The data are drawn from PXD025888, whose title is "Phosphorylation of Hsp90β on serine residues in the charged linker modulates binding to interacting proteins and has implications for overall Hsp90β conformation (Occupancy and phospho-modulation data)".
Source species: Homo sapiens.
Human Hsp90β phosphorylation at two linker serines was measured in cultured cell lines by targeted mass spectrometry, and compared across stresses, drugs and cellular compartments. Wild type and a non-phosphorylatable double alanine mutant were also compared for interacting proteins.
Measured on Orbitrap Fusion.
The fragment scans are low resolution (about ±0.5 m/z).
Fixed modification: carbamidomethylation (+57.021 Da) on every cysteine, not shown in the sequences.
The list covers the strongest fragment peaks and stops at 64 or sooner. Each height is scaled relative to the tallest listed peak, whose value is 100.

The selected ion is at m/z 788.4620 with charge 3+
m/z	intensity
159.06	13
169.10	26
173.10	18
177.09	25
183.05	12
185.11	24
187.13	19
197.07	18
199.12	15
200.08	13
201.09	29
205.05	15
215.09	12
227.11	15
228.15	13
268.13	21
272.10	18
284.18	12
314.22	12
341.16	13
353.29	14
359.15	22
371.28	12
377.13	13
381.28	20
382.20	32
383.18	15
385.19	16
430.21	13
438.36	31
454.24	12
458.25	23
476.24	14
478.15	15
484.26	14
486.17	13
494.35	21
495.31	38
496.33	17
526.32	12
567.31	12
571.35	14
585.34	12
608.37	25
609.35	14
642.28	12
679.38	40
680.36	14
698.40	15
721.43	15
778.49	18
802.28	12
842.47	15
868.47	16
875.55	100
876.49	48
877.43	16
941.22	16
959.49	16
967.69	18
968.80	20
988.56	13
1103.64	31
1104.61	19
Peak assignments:
y(2) 268.13
y(3) 382.20
y(4) 495.31
y(5) 608.37
y(6) 679.38
y(7) 778.49
y(8) 875.55
y(8)^2 438.36
y(9) 988.56
y(10) 1103.64
b(2) 205.05
b(4) 377.13
b(5) 476.24
b(10) 959.49
b(4)-H2O 359.15
b(7)-H2O 642.28
a(2) 177.09
y(4) isotope 496.33
y(6) isotope 680.36
y(8) isotope 876.49
y(10) isotope 1104.61
Top hit: GFATVLAEAVTSLDLPVAIINLK(+8) [99%]
Share of listed intensity explained: 45%
Backbone bonds with an ion: 13 of 22
Precursor neutral mass: 2362.364 Da